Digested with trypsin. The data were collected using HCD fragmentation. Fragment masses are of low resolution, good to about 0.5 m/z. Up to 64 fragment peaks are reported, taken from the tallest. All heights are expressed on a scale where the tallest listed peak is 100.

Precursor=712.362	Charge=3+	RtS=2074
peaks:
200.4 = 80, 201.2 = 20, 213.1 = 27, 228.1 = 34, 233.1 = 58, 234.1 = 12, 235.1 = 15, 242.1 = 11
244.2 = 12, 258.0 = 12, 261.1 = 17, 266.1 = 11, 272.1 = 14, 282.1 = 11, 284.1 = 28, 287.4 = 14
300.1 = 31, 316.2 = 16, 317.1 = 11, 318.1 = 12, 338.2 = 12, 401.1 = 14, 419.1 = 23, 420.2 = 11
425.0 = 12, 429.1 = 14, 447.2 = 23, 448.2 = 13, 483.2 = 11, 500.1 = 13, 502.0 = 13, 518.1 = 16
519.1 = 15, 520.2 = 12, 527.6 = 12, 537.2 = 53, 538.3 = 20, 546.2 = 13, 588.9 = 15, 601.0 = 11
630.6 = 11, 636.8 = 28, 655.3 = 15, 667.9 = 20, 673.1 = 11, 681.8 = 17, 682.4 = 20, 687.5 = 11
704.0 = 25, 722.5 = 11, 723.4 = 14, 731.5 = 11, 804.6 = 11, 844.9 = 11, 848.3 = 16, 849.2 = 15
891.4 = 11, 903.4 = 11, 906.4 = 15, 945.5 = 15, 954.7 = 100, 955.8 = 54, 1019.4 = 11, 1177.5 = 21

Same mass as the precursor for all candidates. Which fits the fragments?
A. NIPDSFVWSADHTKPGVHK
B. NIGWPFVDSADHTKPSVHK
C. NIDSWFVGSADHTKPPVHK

Result: A, NIPDSFVWSADHTKPGVHK.

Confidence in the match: 99%
Interpreted peaks: b2 228.1; y2-H2O 266.1; y2 284.1; y5 537.2; y5 iso1 538.3; y11++ 588.9; y17+++ 636.8; y12++ 681.8; y13++ 731.5; y15++ or b15++ 848.3; y8 903.4; y16++ 906.4; y17++ 954.7